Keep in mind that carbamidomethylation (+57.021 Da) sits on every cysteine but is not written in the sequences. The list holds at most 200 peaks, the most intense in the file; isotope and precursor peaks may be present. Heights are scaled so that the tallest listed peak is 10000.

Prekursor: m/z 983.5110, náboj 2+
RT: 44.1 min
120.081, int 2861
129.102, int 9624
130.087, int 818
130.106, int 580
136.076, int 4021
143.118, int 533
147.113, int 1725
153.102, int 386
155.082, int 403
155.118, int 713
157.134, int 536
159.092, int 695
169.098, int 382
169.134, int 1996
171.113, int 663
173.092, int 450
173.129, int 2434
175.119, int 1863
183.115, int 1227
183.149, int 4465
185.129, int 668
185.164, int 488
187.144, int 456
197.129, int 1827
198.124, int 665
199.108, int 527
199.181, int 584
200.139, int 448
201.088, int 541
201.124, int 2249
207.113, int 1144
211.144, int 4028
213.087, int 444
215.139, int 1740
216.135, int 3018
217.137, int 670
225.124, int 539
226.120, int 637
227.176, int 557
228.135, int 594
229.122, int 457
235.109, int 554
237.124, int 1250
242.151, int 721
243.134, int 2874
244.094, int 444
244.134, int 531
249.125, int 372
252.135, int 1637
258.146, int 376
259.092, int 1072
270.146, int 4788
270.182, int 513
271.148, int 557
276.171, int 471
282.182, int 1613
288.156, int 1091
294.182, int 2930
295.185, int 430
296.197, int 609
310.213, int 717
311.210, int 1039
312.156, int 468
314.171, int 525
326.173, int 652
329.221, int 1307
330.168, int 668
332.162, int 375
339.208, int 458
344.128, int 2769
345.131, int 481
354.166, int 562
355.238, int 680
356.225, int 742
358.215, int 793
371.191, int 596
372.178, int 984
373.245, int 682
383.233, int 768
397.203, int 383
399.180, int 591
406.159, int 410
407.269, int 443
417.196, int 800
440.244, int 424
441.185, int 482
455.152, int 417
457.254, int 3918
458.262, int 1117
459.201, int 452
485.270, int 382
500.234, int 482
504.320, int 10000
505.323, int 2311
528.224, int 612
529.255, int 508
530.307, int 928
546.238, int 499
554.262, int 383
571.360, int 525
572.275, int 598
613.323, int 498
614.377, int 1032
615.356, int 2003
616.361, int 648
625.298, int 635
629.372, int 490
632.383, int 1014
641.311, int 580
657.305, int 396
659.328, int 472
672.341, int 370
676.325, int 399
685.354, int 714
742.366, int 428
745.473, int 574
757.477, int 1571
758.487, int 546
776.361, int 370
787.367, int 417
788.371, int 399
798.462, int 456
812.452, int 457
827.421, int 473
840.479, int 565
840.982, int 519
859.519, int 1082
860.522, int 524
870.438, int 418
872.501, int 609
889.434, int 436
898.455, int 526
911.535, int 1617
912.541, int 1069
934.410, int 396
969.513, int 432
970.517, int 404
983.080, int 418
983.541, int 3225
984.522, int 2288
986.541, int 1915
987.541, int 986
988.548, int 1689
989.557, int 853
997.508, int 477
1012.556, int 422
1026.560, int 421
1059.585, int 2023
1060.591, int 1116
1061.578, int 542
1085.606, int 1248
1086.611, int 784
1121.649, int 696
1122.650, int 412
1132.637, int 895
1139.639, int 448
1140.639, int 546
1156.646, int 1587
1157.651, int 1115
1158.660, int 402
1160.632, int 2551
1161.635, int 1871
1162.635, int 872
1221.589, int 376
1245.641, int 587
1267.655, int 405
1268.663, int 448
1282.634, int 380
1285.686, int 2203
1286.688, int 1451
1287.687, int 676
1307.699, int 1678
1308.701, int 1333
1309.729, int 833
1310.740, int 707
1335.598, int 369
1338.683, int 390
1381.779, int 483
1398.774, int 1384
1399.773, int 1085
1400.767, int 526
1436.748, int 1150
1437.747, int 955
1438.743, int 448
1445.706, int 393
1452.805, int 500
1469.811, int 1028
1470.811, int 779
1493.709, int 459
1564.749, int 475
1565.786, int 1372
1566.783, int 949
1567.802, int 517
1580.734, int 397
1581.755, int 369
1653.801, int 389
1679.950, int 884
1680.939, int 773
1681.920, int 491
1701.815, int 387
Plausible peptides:
#1 LSSIEEFTAENIQPLFK, 99%
PTMs: none
Formula: C90H140N20O29
Calculated mass: 1965.0095 Da
Share of listed intensity explained: 36%
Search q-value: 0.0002
Neutral mass: 1965.007 Da
Residues whose order the peaks leave open: L1-S2, E10-I12
Labelled peaks: 120.081 F immonium | 129.102 y1-H2O | 130.087 y1-NH3 | 130.106 y1-H2O iso1 | 147.113 y1 | 173.129 a2 | 183.115 b2-H2O | 201.124 b2 | 270.146 b3-H2O | 271.148 b3-H2O iso1 | 276.171 y2-H2O | 288.156 b3 | 294.182 y2 | 295.185 y2 iso1 | 312.156 int SIE-H2O | 330.168 int SIE | 354.166 int IEE-H2O | 358.215 int PLF | 372.178 int IEE | 383.233 b4-H2O | 406.159 int EEF | 407.269 y3 | 417.196 int SSIE | 504.320 y4 | 505.323 y4 iso1 | 615.356 y5-NH3 | 616.361 y5-NH3 iso1 | 632.383 y5 | 641.311 b6-H2O | 659.328 b6 | 889.434 b8-H2O | 988.548 y8 | 989.557 y8 iso1 | 1059.585 y9 | 1060.591 y9 iso1 | 1160.632 y10 | 1161.635 y10 iso1 | 1162.635 y10 iso2 | 1307.699 y11 | 1308.701 y11 iso1 | 1436.748 y12 | 1437.747 y12 iso1 | 1438.743 y12 iso2 | 1565.786 y13 | 1566.783 y13 iso1

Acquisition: Proteins were cut into peptides with trypsin. MS instrument: Q Exactive HF | fragmentation: HCD.